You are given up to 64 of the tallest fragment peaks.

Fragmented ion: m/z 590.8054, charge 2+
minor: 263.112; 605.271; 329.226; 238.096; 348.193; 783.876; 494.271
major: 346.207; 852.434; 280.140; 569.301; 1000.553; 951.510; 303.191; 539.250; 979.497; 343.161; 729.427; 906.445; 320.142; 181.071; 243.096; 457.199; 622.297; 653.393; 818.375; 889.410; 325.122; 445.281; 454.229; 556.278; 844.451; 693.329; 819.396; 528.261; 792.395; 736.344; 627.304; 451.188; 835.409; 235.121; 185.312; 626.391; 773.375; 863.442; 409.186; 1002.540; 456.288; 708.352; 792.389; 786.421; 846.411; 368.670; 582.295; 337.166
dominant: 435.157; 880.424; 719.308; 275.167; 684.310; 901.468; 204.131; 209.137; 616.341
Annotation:
- b7-17, 719.308
- y3, 275.167
- y10, 901.468
- y2, 204.131
- y7, 616.341
- y4, 346.207
- b2, 280.140
- y11, 1000.553
- int GDLG, 343.161
- y8, 729.427
- b9, 906.445
- b1, 181.071
- b6, 622.297
- b8-17, 818.375
- b9-17, 889.410
- y5, 445.281
- y9, 844.451
- b7, 736.344
- b8, 835.409
- b7^2+, 368.670
- p-17^2+, 582.295
- b3, 337.166
Ranked matches:
#1 [+43.0058]-HVGDLGNVAAGK	0.85
#2 none of these	0.15
Error: -2.9 ppm; Cleavages seen: 10 of 11; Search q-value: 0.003; Measured neutral mass: 1179.596 Da

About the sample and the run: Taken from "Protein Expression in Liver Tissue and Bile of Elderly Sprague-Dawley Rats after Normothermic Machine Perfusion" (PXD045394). The sample was prepared from Rattus norvegicus. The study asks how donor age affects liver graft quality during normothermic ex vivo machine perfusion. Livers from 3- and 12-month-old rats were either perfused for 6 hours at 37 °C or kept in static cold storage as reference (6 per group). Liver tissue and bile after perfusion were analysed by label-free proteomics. The sample: strain: Sprague-Dawley; material: liver tissue. Protease for the digest: trypsin. Note that the instrument was impact II.